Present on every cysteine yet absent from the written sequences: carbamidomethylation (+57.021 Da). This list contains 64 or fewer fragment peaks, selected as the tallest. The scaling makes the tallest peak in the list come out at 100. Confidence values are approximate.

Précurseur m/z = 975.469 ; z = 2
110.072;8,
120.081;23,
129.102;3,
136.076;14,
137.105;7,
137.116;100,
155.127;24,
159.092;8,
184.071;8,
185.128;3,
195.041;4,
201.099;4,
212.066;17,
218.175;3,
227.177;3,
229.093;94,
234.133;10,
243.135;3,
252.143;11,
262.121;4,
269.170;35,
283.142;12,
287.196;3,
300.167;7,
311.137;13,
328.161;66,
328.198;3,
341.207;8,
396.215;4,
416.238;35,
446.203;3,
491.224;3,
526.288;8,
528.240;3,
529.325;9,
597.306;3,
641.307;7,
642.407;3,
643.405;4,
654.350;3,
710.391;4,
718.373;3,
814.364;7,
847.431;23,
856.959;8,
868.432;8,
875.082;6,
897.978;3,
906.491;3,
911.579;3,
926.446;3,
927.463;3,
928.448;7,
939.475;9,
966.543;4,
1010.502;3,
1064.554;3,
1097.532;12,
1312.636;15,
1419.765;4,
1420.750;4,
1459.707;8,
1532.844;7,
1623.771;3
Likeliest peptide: NNVYFSQSAANLDNAWK[Label:13C(6)15N(2)]
Confidence: confident, 99%
PTMs: a heavy SILAC label on K17
Formula: C80[13C]6H124N22[15N]2O28
Backbone bonds with an ion: 12 of 16
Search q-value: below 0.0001
Measured neutral mass: 1948.923 Da
Residues the ladder does not order: S6-Q7, N11-L12, N14-A15
Explained peaks:
m/z 155.13: y1 +K[Label:13C(6)15N(2)]
m/z 341.21: y2 +W
m/z 526.29: y4 +NA
m/z 641.31: y5 +D
m/z 868.43: y7 +NL
m/z 939.48: y8 +A
m/z 1010.50: y9 +A
m/z 1097.53: y10 +S
m/z 1312.64: y12 +SQ
m/z 1459.71: y13 +F
m/z 229.09: b2 +NN
m/z 328.16: b3 +V
m/z 491.22: b4 +Y
m/z 137.12: y1-H2O
m/z 212.07: b2-NH3
m/z 311.14: b3-NH3
m/z 201.10: a2
m/z 300.17: a3
m/z 120.08: imm(F)
m/z 136.08: imm(Y)
m/z 159.09: imm(W)

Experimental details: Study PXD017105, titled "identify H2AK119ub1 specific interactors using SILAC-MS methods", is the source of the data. In terms of species, the sample is from Homo sapiens. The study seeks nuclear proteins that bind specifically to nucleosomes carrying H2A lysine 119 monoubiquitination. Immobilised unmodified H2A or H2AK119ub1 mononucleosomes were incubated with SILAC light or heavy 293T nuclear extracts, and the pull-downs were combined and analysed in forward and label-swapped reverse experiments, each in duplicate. Sample details: strain: HEK293T; material: nuclear extract pull-down; extract: mononucleosome pull-down, in-gel digest; bait: H2AK119ub1 mononucleosome and unmodified H2A mononucleosome mixed. Digestion was done with trypsin. Acquisition details: instrument Q Exactive, fragmentation HCD.